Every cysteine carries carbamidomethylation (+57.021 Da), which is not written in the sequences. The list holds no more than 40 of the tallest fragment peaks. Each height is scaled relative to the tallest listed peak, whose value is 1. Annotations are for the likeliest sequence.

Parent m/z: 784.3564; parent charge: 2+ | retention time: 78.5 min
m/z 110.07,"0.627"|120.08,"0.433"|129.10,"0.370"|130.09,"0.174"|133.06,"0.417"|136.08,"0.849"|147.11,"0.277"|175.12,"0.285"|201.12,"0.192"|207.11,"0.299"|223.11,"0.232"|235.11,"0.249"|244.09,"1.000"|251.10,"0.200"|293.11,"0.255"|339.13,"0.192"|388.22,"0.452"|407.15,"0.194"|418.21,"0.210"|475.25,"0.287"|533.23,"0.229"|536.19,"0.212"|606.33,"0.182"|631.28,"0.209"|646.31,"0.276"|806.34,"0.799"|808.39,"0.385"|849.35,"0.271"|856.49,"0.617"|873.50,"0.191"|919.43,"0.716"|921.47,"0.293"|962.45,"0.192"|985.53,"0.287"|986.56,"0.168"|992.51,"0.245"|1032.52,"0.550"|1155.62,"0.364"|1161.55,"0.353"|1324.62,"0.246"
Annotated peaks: 136.08 [immonium Y]; 175.12 [y_1]; 244.09 [b_2]; 293.11 [internal-YE]; 407.15 [b_3]; 418.21 [y_3]; 533.23 [y_4]; 536.19 [b_4]; 631.28 [b_5-18]; 646.31 [y_5]; 806.34 [y_6]; 919.43 [y_7]; 1032.52 [y_8]; 1161.55 [y_9]; 1324.62 [y_10]
Matches: {"DQYELLCLDNT(fo)R": "90%"}
Mods: formylation on T11
Calculated mass: 1566.6984 Da
Mass error: -0.1 ppm
Share of listed intensity explained: 46%
Species: Homo sapiens
Order taken from the database: D1-Q2, N10-T11

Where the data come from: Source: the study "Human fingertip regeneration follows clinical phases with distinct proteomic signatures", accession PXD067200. Material from Homo sapiens was analysed. Sample details: material: wound fluid; clinical group: fingertip amputation wound; treatment: silicone finger cap. Proteins were proteolysed with trypsin. Acquisition was done on Q Exactive HF.